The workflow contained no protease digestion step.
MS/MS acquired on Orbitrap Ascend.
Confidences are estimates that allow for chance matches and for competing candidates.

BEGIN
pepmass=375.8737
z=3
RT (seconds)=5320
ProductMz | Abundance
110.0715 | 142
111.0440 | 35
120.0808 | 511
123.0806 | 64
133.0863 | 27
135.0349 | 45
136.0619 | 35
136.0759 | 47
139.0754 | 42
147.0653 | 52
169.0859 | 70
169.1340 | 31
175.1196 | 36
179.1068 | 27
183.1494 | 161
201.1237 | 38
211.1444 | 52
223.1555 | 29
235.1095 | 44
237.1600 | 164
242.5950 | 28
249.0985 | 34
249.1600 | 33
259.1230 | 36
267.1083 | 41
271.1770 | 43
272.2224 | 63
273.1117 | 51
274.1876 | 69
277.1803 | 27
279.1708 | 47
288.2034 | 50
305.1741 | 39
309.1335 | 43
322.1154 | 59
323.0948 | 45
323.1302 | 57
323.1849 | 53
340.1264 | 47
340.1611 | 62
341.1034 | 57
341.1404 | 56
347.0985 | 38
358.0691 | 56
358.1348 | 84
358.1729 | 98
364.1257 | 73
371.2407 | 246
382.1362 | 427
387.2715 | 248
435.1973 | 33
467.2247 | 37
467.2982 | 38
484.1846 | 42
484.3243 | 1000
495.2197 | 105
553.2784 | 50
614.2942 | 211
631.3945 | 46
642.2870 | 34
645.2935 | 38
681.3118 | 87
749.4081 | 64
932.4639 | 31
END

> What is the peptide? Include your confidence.
DEHLFPVRI, very strong

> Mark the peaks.
288.2034: y2; 387.2715: y3; 484.3243: y4; 631.3945: y5; 382.1362: b3; 495.2197: b4; 642.2870: b5; 271.1770: y2-NH3; 467.2982: y4-NH3; 364.1257: b3-H2O; 467.2247: a4; 614.2942: a5; 249.0985: int(EH-H2O); 267.1083: int(EH); 110.0715: Imm-H; 120.0808: Imm-F

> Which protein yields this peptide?
Dedicator of cytokinesis protein 7 (DOCK7, Q96N67), residues 748 to 756.